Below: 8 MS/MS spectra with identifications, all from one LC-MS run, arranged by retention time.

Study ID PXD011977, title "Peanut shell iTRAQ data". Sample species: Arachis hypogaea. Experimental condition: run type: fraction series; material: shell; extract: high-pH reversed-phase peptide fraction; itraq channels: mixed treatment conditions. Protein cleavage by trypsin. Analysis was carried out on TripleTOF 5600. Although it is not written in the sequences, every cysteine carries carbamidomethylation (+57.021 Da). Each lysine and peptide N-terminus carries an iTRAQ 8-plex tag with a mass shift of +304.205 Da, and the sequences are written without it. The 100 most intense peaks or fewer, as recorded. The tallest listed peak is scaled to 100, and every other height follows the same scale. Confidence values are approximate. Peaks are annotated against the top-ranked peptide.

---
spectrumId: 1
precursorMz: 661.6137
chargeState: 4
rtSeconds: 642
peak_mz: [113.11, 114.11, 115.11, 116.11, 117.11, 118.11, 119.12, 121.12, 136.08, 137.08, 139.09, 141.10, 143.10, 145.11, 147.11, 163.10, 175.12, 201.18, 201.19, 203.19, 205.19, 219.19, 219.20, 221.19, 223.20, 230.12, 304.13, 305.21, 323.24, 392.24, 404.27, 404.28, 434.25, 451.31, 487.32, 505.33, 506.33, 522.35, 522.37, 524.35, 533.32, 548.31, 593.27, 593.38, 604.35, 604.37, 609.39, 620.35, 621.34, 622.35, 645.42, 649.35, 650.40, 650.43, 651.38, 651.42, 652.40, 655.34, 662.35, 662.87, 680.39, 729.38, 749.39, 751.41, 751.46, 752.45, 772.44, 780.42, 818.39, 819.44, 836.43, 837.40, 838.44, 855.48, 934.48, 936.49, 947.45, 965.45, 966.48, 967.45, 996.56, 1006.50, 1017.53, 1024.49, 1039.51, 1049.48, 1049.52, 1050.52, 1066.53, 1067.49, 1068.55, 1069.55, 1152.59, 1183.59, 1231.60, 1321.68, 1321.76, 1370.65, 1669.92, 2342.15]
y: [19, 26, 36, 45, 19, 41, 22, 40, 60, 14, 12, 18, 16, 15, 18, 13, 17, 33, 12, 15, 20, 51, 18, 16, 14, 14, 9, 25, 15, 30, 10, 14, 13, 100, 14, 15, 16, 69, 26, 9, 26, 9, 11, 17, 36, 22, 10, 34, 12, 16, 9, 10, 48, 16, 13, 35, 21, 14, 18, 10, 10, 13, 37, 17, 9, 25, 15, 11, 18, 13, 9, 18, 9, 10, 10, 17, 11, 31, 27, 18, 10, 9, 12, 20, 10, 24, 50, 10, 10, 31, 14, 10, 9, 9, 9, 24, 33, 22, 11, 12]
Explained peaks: y1 = 451.31, y2 = 522.35, tag reporter = 116.11, tag reporter = 118.11, tag reporter = 121.12, tag reporter = 115.11, b2 = 533.32, tag reporter = 114.11, b3 = 604.37, tag reporter = 119.12, y6 = 1024.49, tag reporter = 117.11, tag reporter = 113.11, y11^2 = 936.49, a2 = 505.33, b5 = 772.44, b1 = 404.28, y3 = 651.38, y9 = 1669.92, y4 = 780.42, b6-H2O = 855.48, y6-H2O = 1006.50
Top candidate: VEAPATTNVKDEEEAK
Probability: 99%
Alternatives: none
Mods: only the fixed ones
Monoisotopic mass: 2642.4531 Da
Mass error: -10.4 ppm
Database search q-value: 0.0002

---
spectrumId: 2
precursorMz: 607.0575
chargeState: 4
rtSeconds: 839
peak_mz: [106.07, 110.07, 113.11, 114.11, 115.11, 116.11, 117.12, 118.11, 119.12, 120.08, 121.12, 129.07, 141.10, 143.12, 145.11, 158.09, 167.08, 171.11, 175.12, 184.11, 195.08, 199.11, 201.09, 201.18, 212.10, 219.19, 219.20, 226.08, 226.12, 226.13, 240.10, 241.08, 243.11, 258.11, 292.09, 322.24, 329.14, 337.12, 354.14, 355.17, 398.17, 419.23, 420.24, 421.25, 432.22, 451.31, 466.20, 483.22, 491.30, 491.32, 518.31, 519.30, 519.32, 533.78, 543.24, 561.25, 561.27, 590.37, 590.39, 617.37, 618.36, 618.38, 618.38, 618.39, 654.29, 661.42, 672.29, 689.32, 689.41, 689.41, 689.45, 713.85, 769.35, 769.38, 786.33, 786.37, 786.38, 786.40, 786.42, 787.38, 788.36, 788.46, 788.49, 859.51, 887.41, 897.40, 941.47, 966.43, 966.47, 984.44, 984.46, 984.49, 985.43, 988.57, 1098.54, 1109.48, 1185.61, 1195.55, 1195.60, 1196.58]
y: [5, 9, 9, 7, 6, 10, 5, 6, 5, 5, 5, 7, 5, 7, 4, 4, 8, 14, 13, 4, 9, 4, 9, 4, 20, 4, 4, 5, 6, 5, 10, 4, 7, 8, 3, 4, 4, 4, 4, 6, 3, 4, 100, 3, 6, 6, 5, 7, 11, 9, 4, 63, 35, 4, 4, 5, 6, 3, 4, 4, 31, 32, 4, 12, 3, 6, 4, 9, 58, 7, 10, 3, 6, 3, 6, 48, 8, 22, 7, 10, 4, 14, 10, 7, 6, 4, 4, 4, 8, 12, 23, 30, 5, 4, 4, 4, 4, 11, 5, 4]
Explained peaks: b1 = 420.24, y6 = 786.37, b2 = 519.32, b3 = 618.38, y8 = 984.46, y1 = 175.12, y10 = 1195.55, tag reporter = 116.11, b5 = 788.49, y5 = 689.32, tag reporter = 113.11, a2 = 491.32, y8-H2O = 966.47, b6 = 859.51, tag reporter = 114.11, b4 = 689.41, y7 = 887.41, tag reporter = 118.11, y4 = 561.27, y3 = 432.22, y6-NH3 = 769.35, a4 = 661.42, tag reporter = 115.11, tag reporter = 119.12, tag reporter = 117.12, tag reporter = 121.12, y5-NH3 = 672.29, b7 = 988.57, a3 = 590.39, int. AEQ = 329.14, y1-NH3 = 158.09, y4-H2O = 543.24
Top candidate: DVVAVAEQNPNPTPQEQER
Probability: 99%
Alternatives: none
Mods: only the fixed ones
Monoisotopic mass: 2424.2188 Da
Mass error: -7.4 ppm
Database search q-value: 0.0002

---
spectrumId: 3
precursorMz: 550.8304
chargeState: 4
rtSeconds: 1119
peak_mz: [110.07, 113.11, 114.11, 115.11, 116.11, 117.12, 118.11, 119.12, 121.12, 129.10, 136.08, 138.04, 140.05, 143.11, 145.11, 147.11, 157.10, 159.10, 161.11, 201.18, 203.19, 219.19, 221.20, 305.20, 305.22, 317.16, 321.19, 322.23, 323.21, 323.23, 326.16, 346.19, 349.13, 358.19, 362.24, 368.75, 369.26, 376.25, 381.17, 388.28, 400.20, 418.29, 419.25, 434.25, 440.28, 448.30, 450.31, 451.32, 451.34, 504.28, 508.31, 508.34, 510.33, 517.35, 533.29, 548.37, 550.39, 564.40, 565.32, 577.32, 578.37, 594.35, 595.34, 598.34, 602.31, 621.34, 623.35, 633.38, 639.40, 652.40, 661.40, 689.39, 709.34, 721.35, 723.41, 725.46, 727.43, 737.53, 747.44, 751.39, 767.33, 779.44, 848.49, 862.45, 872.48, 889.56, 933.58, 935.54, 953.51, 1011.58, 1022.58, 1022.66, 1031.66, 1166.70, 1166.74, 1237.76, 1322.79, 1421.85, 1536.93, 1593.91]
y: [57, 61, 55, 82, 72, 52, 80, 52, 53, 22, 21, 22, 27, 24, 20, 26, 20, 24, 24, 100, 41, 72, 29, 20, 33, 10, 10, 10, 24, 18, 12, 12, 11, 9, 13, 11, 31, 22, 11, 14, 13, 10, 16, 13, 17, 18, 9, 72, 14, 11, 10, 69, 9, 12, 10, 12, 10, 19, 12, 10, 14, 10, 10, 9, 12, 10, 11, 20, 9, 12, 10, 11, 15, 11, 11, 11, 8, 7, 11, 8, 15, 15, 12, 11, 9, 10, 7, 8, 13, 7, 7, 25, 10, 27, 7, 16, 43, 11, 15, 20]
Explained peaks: tag reporter = 115.11, tag reporter = 118.11, y1 = 451.32, tag reporter = 116.11, y2 = 508.34, tag reporter = 113.11, tag reporter = 114.11, tag reporter = 121.12, tag reporter = 117.12, tag reporter = 119.12, b7 = 1322.79, b1^2 = 369.26, b5 = 1166.70, b3 = 1022.66, b6^2 = 633.38, b10 = 1593.91, b9 = 1536.93, y5 = 779.44, y12-H2O^2 = 723.41, b8 = 1421.85, y7 = 935.54
Top candidate: KWVSGVGVDGVGK
Probability: 99%
Alternatives: none
Mods: only the fixed ones
Monoisotopic mass: 2199.3144 Da
Mass error: -9.9 ppm
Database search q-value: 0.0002

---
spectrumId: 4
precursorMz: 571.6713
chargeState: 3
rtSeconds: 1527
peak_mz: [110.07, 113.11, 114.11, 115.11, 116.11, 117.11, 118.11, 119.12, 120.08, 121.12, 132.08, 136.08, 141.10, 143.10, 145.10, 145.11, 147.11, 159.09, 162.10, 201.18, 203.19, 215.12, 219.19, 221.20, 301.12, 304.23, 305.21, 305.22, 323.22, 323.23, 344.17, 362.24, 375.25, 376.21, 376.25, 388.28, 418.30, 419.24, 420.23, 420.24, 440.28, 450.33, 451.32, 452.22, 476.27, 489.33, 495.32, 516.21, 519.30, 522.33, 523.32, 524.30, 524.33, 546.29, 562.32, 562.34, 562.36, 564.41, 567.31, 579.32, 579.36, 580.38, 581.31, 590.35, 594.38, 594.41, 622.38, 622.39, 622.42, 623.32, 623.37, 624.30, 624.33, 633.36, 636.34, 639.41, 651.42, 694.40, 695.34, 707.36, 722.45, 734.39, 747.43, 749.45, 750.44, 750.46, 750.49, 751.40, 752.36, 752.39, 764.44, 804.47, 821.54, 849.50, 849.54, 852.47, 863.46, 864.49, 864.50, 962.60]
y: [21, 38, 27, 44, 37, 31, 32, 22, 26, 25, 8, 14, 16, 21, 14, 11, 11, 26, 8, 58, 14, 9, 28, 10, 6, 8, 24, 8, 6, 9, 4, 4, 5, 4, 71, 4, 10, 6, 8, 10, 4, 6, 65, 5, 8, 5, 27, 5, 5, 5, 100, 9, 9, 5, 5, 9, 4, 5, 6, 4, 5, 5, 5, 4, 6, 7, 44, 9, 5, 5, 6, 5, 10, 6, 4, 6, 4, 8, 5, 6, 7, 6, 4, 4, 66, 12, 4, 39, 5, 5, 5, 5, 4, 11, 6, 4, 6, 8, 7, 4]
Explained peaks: b2 = 523.32, b1 = 376.25, b4 = 750.44, y1 = 451.32, tag reporter = 115.11, tag reporter = 113.11, tag reporter = 116.11, tag reporter = 118.11, tag reporter = 117.11, tag reporter = 114.11, a2 = 495.32, whole tag = 305.21, tag reporter = 119.12, b5 = 849.50, b3 = 622.39, y3 = 694.40, a4 = 722.45, y5 = 864.50, y4-NH3 = 734.39, a3 = 594.38, y2-H2O = 562.36, b6 = 962.60, y4^2 = 376.21, int. VQVL = 440.28
Top candidate: AFVQVLGNEK
Probability: 99%
Alternatives: none
Mods: only the fixed ones
Monoisotopic mass: 1712.0082 Da
Mass error: -9.4 ppm
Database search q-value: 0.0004

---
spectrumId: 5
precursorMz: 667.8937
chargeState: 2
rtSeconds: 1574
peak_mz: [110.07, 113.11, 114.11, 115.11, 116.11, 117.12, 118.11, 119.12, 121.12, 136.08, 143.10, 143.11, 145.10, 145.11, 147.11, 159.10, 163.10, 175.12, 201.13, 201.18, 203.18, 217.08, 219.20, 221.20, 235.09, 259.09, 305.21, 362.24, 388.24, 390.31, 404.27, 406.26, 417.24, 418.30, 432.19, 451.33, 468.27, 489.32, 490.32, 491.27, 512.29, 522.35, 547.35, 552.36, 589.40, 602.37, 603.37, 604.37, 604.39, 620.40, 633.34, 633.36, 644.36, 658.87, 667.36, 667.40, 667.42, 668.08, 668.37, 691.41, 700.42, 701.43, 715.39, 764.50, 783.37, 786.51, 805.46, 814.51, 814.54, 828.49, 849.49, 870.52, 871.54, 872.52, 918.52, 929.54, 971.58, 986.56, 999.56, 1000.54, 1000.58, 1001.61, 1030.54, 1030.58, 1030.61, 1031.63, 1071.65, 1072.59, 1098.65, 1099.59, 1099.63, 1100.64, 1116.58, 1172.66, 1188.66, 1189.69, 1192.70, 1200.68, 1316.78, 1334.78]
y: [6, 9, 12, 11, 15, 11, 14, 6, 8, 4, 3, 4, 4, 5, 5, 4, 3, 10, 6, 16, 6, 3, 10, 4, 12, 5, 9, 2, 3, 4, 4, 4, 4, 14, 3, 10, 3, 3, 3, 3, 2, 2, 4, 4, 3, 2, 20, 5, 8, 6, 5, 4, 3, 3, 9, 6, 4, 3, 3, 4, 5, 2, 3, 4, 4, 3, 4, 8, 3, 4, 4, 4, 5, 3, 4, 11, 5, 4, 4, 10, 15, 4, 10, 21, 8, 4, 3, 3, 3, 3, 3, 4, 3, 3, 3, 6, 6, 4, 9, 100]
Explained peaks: tag reporter = 116.11, tag reporter = 118.11, tag reporter = 114.11, y8 = 929.54, tag reporter = 117.12, tag reporter = 115.11, y1 = 175.12, tag reporter = 113.11, whole tag = 305.21, b3 = 620.40, tag reporter = 119.12, b1 = 406.26, y3 = 417.24, y7 = 828.49, b7 = 1031.63, b3-H2O = 602.37
Top candidate: TTIANLIER
Probability: 90%
Alternatives: none
Mods: only the fixed ones
Monoisotopic mass: 1333.7872 Da
Mass error: -10.8 ppm
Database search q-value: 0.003

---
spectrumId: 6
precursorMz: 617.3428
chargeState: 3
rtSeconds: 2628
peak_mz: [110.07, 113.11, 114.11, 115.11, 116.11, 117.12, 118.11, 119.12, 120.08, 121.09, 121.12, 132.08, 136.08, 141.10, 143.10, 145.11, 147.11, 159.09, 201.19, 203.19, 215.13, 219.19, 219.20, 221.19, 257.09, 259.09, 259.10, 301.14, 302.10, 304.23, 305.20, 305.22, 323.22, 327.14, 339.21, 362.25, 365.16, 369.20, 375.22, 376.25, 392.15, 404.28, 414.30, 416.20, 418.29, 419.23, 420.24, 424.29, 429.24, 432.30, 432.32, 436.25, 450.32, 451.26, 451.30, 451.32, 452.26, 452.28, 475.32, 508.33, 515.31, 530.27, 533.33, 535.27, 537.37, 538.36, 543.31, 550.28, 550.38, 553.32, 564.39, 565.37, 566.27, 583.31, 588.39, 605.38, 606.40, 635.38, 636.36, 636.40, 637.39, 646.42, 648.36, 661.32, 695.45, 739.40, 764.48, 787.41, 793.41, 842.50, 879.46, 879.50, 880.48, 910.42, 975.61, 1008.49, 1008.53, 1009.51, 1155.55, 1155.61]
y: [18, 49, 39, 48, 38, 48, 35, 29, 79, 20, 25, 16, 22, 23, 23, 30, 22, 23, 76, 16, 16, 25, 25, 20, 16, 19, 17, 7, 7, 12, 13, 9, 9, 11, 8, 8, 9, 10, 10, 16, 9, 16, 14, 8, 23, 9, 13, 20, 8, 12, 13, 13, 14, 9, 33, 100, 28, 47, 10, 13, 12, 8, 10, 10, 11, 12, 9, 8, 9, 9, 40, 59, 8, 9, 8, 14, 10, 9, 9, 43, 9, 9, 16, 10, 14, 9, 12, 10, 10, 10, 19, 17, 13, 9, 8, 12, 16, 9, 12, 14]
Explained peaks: y1 = 451.32, b2 = 565.37, tag reporter = 113.11, tag reporter = 115.11, tag reporter = 117.12, b1 = 452.28, b3 = 636.40, tag reporter = 114.11, tag reporter = 116.11, tag reporter = 118.11, tag reporter = 119.12, tag reporter = 121.12, a1 = 424.29, b6 = 879.50, b7 = 1008.53, y3 = 695.45, b8 = 1155.61, a2 = 537.37, y4 = 842.50, int. GDE = 302.10
Top candidate: FLAAGDEFMIK
Probability: 99%
Alternatives: none
Mods: only the fixed ones
Monoisotopic mass: 1849.0269 Da
Mass error: -11.0 ppm
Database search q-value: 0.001

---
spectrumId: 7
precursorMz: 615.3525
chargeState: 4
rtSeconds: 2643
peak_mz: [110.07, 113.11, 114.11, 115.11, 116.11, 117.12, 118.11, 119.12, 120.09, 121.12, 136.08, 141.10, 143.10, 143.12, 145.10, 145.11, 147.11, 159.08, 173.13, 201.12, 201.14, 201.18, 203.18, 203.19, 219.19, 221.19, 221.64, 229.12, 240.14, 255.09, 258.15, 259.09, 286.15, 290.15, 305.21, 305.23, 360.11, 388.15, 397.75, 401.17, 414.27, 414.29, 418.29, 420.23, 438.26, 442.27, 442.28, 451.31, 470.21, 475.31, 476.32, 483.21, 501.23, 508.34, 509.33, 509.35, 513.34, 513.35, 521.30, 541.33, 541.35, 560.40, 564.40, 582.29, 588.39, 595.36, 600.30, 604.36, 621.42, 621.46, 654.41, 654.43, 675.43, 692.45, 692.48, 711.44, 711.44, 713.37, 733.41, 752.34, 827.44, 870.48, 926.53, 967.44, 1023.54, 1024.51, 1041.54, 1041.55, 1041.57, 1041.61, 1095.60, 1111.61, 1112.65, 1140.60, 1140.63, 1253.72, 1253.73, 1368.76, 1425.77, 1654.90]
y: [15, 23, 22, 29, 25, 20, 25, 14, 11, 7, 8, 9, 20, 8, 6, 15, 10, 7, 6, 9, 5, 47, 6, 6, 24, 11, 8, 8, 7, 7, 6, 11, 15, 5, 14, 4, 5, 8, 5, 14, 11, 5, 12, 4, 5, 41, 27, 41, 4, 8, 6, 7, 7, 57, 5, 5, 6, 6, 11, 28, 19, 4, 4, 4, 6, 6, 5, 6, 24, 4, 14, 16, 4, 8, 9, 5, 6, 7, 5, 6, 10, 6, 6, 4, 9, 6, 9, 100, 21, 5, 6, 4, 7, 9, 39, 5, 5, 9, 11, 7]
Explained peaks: y2 = 508.34, y1 = 451.31, b1 = 442.27, b8 = 1140.63, tag reporter = 115.11, tag reporter = 116.11, tag reporter = 118.11, y3 = 621.42, tag reporter = 113.11, tag reporter = 114.11, b7 = 1041.57, tag reporter = 117.12, b2 = 541.35, b3 = 654.43, imm. H = 110.07, tag reporter = 119.12, a1 = 414.27, b11 = 1425.77, b13^2 = 827.44, b10 = 1368.76, b7-H2O = 1023.54, y4 = 692.45, b1^2 = 221.64, int. GTND = 388.15, b6 = 926.53, a2 = 513.35, b4 = 711.44, b5-H2O^2 = 397.75, b9 = 1253.72, y4-NH3 = 675.43
Top candidate: HVLGTNDVIDGLDIALGK
Probability: 99%
Alternatives: none
Mods: only the fixed ones
Monoisotopic mass: 2457.4052 Da
Mass error: -9.9 ppm
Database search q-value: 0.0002

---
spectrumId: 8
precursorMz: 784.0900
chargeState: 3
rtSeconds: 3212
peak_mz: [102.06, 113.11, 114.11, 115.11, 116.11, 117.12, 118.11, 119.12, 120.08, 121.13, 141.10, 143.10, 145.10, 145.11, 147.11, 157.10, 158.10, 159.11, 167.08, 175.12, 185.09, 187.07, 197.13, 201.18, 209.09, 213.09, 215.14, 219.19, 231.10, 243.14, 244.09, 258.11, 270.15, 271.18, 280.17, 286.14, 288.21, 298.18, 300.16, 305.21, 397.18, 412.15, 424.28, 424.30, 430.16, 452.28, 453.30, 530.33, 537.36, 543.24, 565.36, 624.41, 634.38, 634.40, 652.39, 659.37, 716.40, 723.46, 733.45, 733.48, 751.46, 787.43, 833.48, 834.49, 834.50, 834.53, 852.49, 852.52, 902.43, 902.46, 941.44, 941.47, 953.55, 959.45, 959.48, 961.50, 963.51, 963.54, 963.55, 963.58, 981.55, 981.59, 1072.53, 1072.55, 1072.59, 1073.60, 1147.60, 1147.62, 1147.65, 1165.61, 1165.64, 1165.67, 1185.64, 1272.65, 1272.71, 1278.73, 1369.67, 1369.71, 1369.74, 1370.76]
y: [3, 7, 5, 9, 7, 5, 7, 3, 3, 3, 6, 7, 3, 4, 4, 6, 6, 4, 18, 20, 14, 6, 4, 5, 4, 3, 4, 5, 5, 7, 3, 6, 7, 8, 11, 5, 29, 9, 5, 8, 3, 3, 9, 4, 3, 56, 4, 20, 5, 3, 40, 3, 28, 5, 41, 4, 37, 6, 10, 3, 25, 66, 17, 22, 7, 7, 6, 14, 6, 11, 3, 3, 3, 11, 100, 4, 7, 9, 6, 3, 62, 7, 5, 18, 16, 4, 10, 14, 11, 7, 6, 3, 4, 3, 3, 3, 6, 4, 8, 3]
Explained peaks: y9 = 959.48, y7 = 787.43, b6 = 981.55, b1 = 452.28, b3 = 652.39, b2 = 565.36, y6 = 716.40, y2 = 288.21, b3-H2O = 634.38, b4 = 751.46, y1 = 175.12, y4 = 530.33, y10 = 1072.55, int. PS = 185.09, b5 = 852.52, b8-H2O = 1147.62, int. PSL-H2O = 280.17, y8 = 902.46, b4-H2O = 733.45, a1 = 424.28, tag reporter = 115.11, int. PSL = 298.18, y2-NH3 = 271.18, y13 = 1369.74, tag reporter = 113.11, tag reporter = 116.11, b5-H2O = 834.50, tag reporter = 118.11, int. PS-CO = 157.10, int. DA = 187.07, int. AGE = 258.11, b8 = 1165.64, b6-H2O = 963.55, a2 = 537.36, int. GEL = 300.16, tag reporter = 114.11, int. LGD = 286.14, tag reporter = 117.12, y5 = 659.37, y11 = 1185.64, int. GDA = 244.09, tag reporter = 119.12, y9-H2O = 941.47, a3 = 624.41, b9 = 1278.73
Top candidate: FLSVTEPSLLGDAGELEIR
Probability: 99%
Alternatives: none
Mods: only the fixed ones
Monoisotopic mass: 2349.2734 Da
Mass error: -10.7 ppm
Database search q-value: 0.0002